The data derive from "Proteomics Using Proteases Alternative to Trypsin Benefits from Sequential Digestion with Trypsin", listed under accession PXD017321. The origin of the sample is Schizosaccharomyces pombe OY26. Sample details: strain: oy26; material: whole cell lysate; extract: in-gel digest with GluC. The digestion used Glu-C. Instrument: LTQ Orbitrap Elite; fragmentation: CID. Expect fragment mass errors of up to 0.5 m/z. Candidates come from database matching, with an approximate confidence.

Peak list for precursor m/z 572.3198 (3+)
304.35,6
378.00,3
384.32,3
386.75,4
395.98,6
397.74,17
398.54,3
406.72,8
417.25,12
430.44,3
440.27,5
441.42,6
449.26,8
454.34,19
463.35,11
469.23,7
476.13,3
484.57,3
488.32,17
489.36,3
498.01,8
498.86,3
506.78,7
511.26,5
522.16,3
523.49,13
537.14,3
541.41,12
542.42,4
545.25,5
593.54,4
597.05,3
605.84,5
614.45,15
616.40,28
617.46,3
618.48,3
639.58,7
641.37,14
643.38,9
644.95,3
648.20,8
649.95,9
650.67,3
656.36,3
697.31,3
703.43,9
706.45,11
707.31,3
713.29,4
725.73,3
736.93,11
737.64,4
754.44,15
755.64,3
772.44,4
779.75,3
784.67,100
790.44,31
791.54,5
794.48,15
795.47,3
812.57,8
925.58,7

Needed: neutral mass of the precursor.
In daltons, 1713.938, from (m/z − 1.00728) × 3.

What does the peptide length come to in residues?
Residues: 17.

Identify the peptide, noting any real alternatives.
- GVKIAQQSISSGAALRE (secure, 99%)

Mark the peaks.
y3 at 417.25, y4 at 488.32, y6 at 616.40, y7 at 703.43, y8 at 790.44, b8 at 812.57, b9 at 925.58, b9 2+ at 463.35, b13 2+ at 614.45, b14 2+ at 649.95, b15 2+ at 706.45, b16 2+ at 784.67, b16 3+ at 523.49, b8-H2O at 794.48, b8-H2O 2+ at 397.74, b9-H2O 2+ at 454.34, b11-H2O 2+ or y5-H2O at 541.41, y4 iso1 at 489.36, y6 iso1 at 617.46, y8 iso1 at 791.54

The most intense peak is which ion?
What appears at m/z 784.67 is b16 2+, namely the first 16 residues (GVKIAQQSISSGAALR), charge 2+.

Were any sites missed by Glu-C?
No missed sites.